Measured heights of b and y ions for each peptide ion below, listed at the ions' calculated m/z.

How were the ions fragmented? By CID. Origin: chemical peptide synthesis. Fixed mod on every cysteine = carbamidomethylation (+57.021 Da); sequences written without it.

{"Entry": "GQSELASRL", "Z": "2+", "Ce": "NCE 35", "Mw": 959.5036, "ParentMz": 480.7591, "productMz": [186.087, 273.119, 280.182, 288.203, 375.235, 388.219, 402.162, 415.212, 446.272, 452.248, 515.246, 559.356, 586.283, 673.315, 688.399, 775.431, 829.416], "I": [0.166, 0.051, 0.001, 0.090, 0.242, 0.016, 0.083, 1.000, 0.349, 0.028, 0.132, 0.211, 0.116, 0.041, 0.156, 0.445, 0.187], "assignment": ["b2", "b3", "y5²⁺", "y2", "y3", "y7²⁺", "b4", "b8²⁺", "y4", "y8²⁺", "b5", "y5", "b6", "b7", "y6", "y7", "b8"]}

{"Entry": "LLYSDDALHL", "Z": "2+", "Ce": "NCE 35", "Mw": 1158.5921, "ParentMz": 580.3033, "productMz": [227.175, 269.161, 342.172, 382.245, 390.239, 453.282, 467.219, 477.271, 514.756, 523.761, 568.309, 592.298, 683.336, 707.325, 770.368, 778.362, 891.446, 933.431, 1028.505, 1046.515], "I": [0.278, 0.037, 0.002, 0.019, 0.079, 0.033, 0.286, 0.042, 0.274, 0.089, 0.055, 0.020, 0.103, 0.021, 0.333, 0.008, 0.026, 1.000, 0.028, 0.036], "assignment": ["b2", "y2", "y6²⁺", "y3", "b3", "y4", "y8²⁺", "b4", "b9²⁺", "y9²⁺", "y5", "b5", "y6", "b6", "y7", "b7", "b8", "y8", "b9", "y9"]}

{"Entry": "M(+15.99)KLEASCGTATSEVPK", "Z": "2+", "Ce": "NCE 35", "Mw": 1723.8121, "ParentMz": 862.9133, "productMz": [244.166, 276.138, 343.234, 389.222, 445.235, 447.196, 472.277, 518.264, 525.250, 533.239, 559.309, 589.301, 604.285, 627.279, 660.356, 676.333, 725.348, 731.393, 741.334, 789.396, 789.861, 832.441, 836.364, 889.463, 893.386, 994.433, 1049.493, 1065.470, 1136.525, 1166.518, 1207.562, 1253.550, 1336.605, 1382.593, 1449.689, 1481.661, 1577.784, 1578.714], "I": [0.104, 0.102, 0.129, 0.191, 0.016, 0.008, 0.071, 0.140, 0.067, 0.014, 0.180, 0.172, 0.044, 0.046, 0.142, 0.134, 0.026, 0.162, 0.151, 0.122, 0.122, 0.364, 0.224, 0.295, 0.050, 0.098, 0.273, 0.130, 0.562, 0.098, 0.565, 0.051, 0.623, 0.169, 0.340, 1.000, 0.012, 0.042], "assignment": ["y2", "b2", "y3", "b3", "y9²⁺", "b8²⁺", "y4", "b4", "y10²⁺", "b10²⁺", "y5", "b5", "y12²⁺", "b12²⁺", "y6", "b6", "y14²⁺", "y7", "b14²⁺", "y15²⁺", "b15²⁺", "y8", "b7", "y9", "b8", "b9", "y10", "b10", "y11", "b11", "y12", "b12", "y13", "b13", "y14", "b14", "y15", "b15"]}

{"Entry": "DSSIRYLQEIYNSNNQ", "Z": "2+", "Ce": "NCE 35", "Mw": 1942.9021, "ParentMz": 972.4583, "productMz": [290.098, 375.162, 403.182, 462.194, 482.248, 546.770, 559.283, 576.237, 603.312, 684.843, 722.347, 739.301, 771.371, 785.381, 827.913, 835.431, 842.402, 852.385, 871.429, 899.424, 914.945, 963.489, 981.427, 1092.532, 1109.486, 1205.616, 1222.570, 1368.679, 1385.633, 1482.722, 1541.734, 1569.754, 1654.818, 1683.797, 1797.840], "I": [0.001, 0.021, 0.001, 0.056, 0.001, 0.002, 0.178, 0.125, 0.002, 0.004, 0.250, 0.451, 0.013, 0.016, 0.027, 0.283, 0.025, 0.126, 0.034, 0.200, 0.008, 0.145, 0.008, 0.280, 0.111, 1.000, 0.030, 0.495, 0.040, 0.211, 0.024, 0.071, 0.001, 0.043, 0.005], "assignment": ["b3", "y3", "b4", "y4", "b8²⁺", "b9²⁺", "b5", "y5", "b10²⁺", "b11²⁺", "b6", "y6", "y12²⁺", "b13²⁺", "y13²⁺", "b7", "b14²⁺", "y7", "y14²⁺", "b15²⁺", "y15²⁺", "b8", "y8", "b9", "y9", "b10", "y10", "b11", "y11", "b12", "y12", "b13", "y13", "b14", "b15"]}